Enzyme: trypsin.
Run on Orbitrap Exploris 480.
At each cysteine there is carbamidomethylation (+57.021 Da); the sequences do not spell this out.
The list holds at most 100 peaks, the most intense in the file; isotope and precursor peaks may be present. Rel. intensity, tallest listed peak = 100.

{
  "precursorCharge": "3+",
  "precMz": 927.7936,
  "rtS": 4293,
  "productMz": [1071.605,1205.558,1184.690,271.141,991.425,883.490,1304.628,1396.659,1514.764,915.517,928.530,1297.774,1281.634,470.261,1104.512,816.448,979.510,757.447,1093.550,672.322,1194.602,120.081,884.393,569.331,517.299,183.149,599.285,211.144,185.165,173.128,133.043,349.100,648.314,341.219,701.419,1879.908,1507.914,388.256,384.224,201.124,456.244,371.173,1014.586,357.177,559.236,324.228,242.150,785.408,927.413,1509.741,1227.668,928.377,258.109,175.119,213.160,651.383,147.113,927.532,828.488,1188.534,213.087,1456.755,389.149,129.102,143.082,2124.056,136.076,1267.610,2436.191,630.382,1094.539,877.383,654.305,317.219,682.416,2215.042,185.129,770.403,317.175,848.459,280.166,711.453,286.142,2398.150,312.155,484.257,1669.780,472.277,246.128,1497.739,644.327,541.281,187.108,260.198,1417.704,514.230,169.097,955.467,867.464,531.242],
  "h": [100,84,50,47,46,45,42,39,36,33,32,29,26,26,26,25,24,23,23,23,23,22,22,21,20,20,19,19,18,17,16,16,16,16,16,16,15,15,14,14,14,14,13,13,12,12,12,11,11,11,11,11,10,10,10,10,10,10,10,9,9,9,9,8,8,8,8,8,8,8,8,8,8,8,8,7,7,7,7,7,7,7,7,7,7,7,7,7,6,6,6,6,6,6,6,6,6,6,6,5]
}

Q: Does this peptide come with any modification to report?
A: None.

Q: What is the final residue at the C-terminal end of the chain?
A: Residue: arginine (R).

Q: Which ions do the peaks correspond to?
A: 175.12 y1, 648.31 y4, 877.38 y6, 991.43 y7, 1104.51 y8, 1205.56 y9, 1304.63 y10, 1417.70 y11, 1514.76 y12, 2398.15 y21, 143.08 b2, 271.14 b3, 384.22 b4, 651.38 b7, 955.47 b10, 1267.61 b13, 1188.53 y9-NH3, 1497.74 y12-NH3, 286.14 int(SPT), 120.08 F immonium, 133.04 C(cam) immonium, 136.08 Y immonium

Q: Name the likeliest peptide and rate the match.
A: AAQIPAVGCSPTNPLVTLNNDYYFR
Probability: 0.99
Alternative assignments: n/a
Another precursor seems to contribute: MGCPILIGVSAPTDLALK, 2+, precursor 928.51. Ions: 147.11 y1, 260.20 y2, 349.10 b3, 559.24 b5, 672.32 b6, 757.45 y7, 785.41 b7, 828.49 y8, 915.52 y9, 1014.59 y10, 1071.61 y11, 1184.69 y12, 1297.77 y13, 1507.91 y15